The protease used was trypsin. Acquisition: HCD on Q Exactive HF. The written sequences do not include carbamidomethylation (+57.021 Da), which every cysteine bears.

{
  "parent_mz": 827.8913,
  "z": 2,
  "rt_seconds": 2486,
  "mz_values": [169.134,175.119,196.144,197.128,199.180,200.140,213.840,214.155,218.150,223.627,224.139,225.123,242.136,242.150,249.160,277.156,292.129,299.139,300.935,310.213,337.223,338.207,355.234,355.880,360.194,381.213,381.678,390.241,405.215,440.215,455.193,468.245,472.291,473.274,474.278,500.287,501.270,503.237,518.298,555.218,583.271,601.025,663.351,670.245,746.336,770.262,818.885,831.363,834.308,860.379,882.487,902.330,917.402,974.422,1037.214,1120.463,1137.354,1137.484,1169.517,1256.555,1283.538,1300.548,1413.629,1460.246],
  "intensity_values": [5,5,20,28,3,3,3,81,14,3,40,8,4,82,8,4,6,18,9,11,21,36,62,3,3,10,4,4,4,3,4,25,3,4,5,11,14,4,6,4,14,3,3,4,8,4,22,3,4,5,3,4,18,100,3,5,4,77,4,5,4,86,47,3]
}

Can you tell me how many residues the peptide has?
Residue count: 14.

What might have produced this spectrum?
QLIYYGGNYDSYAK
Match probability: 99%

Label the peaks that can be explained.
| m/z | ion |
|---|---|
| 974.422 | y9 |
| 1300.548 | y11 |
| 242.150 | b2 |
| 214.155 | a2 |
| 1137.484 | y10 |
| 355.234 | b3 |
| 1413.629 | y12 |
| 224.139 | b2-H2O |
| 338.207 | b3-NH3 |
| 468.245 | y4 |
| 818.885 | parent-H2O^2+ |
| 337.223 | b3-H2O |
| 917.402 | y8 |
| 501.270 | b4-NH3 |
| 583.271 | y5 |
| 218.150 | y2 |
| 500.287 | b4-H2O |
| 381.213 | y3 |
| 249.160 | IY-CO internal |
| 225.123 | b2-NH3 |
| 746.336 | y6 |
| 518.298 | b4 |
| 1256.555 | b11-H2O |
| 860.379 | y7 |
| 1120.463 | y10-NH3 |
| 390.241 | LIY internal |
| 277.156 | IY internal |
| 1169.517 | b10-H2O |
| 663.351 | b5-H2O |
| 440.215 | IYY internal |
| 200.140 | y2-H2O |

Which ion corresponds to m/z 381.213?
That's y3 at m/z 381.213, in other words the last 3 residues (YAK), charge 1+.

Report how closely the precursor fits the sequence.
The error is +0.3 ppm relative to the theoretical m/z of 827.8910.

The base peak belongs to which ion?
The signal at m/z 974.422 corresponds to y9, namely the last 9 residues (GGNYDSYAK), charge 1+.

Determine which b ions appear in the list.
b2, b3 and b4.